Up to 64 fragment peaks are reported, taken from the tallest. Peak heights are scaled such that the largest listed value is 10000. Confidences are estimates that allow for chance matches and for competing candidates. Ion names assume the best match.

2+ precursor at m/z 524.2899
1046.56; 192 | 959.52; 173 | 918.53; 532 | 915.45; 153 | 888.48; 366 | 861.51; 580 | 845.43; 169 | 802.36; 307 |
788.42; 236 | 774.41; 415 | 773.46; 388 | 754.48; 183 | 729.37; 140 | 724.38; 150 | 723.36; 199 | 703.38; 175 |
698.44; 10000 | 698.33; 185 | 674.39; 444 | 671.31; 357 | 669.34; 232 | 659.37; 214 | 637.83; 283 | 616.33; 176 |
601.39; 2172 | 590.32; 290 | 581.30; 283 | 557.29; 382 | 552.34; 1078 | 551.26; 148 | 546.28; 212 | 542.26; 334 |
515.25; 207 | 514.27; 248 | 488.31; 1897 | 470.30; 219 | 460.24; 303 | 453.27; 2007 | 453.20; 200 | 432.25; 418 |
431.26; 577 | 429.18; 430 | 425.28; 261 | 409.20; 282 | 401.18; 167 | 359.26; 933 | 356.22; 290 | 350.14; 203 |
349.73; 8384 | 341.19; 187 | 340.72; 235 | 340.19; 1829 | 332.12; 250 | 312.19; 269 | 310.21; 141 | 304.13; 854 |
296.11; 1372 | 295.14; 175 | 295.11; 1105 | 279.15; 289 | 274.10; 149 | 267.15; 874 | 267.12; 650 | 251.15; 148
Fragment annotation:
359.26 → y3 +LVK
488.31 → y4 +E
601.39 → y5 +L
698.44 → y6 +P
349.73 → y6^2
861.51 → y7 +Y
431.26 → y7^2
918.53 → y8 +G
350.14 → b3 +EGY
470.30 → y4-H2O
340.72 → y6-H2O^2
332.12 → b3-H2O
429.18 → b4-H2O
542.26 → b5-H2O
340.19 → internal-PLE
356.22 → internal-LEL
453.27 → internal-PLEL
552.34 → internal-PLELV
Shortlist:
  EGYPLELVK (0.99)
Mods: none
Chemical formula: C49H78N10O15
Theoretical neutral mass: 1046.5648 Da
Precursor mass error: +0.4 ppm
Share of listed intensity explained: 68%
Cleavages seen: 6 of 8
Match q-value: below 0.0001
Taxon: Myxococcus xanthus
Observed mass: 1046.565 Da

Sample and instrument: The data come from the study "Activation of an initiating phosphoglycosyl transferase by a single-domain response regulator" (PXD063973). In terms of species, the sample is from Myxococcus xanthus DK 1622. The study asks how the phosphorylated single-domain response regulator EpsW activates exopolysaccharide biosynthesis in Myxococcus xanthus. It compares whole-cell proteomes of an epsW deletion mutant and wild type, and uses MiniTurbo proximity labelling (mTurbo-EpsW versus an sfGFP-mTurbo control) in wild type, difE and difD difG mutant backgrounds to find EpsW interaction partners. Recorded for this sample: strain: DK1622 background; material: cells. Enzyme used for proteolysis: trypsin. The mass spectrometer used was Orbitrap Exploris 480, with HCD as the fragmentation method.